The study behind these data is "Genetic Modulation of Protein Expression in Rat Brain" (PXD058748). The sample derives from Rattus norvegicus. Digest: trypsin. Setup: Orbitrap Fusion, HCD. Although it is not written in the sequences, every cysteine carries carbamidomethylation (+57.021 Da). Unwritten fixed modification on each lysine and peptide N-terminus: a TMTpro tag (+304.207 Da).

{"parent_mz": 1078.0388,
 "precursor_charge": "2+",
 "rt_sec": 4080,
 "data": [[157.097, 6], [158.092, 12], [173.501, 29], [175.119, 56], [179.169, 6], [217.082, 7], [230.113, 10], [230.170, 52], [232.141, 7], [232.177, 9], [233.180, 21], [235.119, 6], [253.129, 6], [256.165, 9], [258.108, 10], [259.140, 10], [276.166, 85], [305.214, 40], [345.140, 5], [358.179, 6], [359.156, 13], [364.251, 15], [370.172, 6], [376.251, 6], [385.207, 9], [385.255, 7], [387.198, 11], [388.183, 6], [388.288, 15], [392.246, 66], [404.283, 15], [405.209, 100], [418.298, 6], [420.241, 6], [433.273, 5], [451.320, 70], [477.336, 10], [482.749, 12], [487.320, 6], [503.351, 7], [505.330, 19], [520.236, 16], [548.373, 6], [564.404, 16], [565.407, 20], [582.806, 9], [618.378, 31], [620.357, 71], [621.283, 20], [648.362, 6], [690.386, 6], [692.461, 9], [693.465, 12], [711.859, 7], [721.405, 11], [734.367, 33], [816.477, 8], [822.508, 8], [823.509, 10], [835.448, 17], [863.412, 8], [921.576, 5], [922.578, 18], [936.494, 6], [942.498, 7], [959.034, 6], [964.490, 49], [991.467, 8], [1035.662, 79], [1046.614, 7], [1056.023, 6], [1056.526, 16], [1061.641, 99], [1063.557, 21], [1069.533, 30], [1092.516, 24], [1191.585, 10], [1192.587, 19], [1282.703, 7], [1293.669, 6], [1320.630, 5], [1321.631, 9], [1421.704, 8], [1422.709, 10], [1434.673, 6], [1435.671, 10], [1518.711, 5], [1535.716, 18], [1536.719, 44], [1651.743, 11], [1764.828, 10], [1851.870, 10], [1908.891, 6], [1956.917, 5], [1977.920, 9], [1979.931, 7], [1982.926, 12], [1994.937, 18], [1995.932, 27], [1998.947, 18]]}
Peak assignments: 175.119 is y1, 276.166 is y2, 405.209 is y3, 520.236 is y4, 621.283 is y5, 734.367 is y6, 863.412 is y7, 991.467 is y8, 1092.516 is y9, 1191.585 is y10, 1320.630 is y11, 1434.673 is y12, 1535.716 is y13, 392.246 is b1, 505.330 is b2, 620.357 is b3, 721.405 is b4, 835.448 is b5, 964.490 is b6, 1063.557 is b7, 1421.704 is b10, 158.092 is y1-NH3, 259.140 is y2-NH3, 387.198 is y3-H2O, 388.183 is y3-NH3, 487.320 is b2-H2O, 364.251 is a1, 477.336 is a2, 936.494 is a6, 1069.533 is precursor-NH3++, 217.082 is DT internal, 230.113 is TQ internal, 258.108 is QE internal, 345.140 is TNE internal, 359.156 is TQE internal, 305.214 is whole tag, 1422.709 is b10 isotope, 1435.671 is y12 isotope
Putative IDs: {"SLDTNEVTQEITDETR": "99%"}
Modifications: only the fixed ones | Theoretical neutral mass: 2154.0613 Da | Intensity explained: 48% | Bond coverage: 15 of 15 | Stretches of unproven order: none